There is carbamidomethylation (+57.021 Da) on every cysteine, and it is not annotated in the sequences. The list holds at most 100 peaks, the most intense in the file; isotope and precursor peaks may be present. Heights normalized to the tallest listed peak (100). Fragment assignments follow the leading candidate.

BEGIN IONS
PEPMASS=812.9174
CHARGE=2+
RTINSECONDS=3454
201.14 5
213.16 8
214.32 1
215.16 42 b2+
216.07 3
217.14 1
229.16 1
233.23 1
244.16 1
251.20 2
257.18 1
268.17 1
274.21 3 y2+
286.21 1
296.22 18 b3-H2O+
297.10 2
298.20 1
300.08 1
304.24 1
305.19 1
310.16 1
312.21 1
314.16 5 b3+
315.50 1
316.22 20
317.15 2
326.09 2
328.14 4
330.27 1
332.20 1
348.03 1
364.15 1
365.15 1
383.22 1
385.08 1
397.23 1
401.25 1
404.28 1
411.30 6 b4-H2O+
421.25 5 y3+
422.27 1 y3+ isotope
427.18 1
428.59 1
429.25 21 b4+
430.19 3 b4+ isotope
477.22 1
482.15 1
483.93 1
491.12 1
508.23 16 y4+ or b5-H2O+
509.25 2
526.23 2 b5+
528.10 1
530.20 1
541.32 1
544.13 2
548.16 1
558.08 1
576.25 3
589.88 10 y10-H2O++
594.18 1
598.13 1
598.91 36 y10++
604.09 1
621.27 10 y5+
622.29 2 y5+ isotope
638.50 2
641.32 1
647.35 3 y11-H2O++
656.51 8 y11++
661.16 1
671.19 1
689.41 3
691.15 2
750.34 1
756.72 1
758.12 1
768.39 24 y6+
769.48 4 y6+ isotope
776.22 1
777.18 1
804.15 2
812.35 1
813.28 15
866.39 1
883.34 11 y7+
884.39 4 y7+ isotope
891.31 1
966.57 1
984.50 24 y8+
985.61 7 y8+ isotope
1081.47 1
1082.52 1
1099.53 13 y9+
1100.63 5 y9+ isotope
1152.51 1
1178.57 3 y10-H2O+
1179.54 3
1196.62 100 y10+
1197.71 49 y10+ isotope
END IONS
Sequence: ITVDPDTDFLSFVR (near certain)
Modified residues: none
Calculated mass: 1623.8144 Da
Matched intensity: 77%
Backbone bonds with an ion: 10 of 13
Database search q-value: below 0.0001
Residues whose order the peaks leave open: I1-T2, L10-S11, V13-R14

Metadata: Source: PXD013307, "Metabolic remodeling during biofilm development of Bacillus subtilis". Organism: Bacillus subtilis subsp. subtilis NCIB 3610 = ATCC 6051 = DSM 10. The sample: strain: NCIB 3610; material: pellicle biofilm cells; time: 32 h. Digestion of the proteins employed trypsin. Acquired with HCD fragmentation. Expect fragment mass errors of up to 0.5 m/z.